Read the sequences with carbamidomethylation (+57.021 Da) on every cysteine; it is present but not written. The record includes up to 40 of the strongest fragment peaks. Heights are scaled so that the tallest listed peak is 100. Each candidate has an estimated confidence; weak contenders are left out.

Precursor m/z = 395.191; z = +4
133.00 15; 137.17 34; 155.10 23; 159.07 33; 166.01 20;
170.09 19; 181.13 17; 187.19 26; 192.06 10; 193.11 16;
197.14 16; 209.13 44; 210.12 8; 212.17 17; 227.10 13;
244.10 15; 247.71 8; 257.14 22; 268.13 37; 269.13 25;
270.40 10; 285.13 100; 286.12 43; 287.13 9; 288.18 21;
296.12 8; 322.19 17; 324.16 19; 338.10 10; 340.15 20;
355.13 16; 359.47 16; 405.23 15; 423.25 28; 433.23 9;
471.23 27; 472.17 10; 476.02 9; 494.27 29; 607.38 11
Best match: FHWEQDQIAHMK[Label:13C(6)15N(2)]
Match confidence: near certain
Alternatives: n/a
Elemental formula: C65[13C]6H100N18[15N]2O19S
Bonds covered: 7 of 11
From protein: ATP-binding cassette sub-family F member 2 (ABCF2, Q9UG63)
Location: 328-339
Observed mass: 1576.735 Da
Stretches of unproven order: F1-H2, E4-Q7
Assignments: 155.10 = y1; 286.12 = y2; 423.25 = y3; 212.17 = y3²⁺; 494.27 = y4; 247.71 = y4²⁺; 607.38 = y5; 285.13 = b2; 471.23 = b3; 137.17 = y1-H2O; 268.13 = y2-H2O; 405.23 = y3-H2O; 257.14 = a2; 159.07 = imm W; 472.17 = b3 M+1

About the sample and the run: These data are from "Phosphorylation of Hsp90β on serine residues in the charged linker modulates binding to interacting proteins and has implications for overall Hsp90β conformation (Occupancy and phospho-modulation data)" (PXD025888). The sample comes from Homo sapiens. For these measurements the instrument was Orbitrap Fusion. MS2 resolution: low (0.5 m/z tolerance).